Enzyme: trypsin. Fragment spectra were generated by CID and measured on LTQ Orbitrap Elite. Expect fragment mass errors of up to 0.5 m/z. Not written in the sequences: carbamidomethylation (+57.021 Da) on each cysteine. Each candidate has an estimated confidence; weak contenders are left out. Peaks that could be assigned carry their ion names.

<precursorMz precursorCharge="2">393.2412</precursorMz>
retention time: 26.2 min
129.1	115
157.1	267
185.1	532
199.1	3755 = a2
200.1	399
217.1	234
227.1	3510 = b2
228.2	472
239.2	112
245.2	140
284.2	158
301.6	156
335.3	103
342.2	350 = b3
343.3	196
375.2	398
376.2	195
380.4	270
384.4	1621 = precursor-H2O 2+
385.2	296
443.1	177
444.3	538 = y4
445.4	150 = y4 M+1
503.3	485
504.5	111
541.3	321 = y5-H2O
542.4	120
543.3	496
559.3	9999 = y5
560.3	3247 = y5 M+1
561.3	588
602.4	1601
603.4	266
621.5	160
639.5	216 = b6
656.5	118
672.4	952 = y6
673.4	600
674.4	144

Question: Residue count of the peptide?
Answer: Number of residues: 7.

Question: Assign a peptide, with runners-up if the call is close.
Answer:
- LLDTPVK - confident

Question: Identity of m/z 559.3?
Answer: Peak at m/z 559.3, assigned y5: the last 5 residues (DTPVK), charge 1+.

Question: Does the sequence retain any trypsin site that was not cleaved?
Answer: Zero.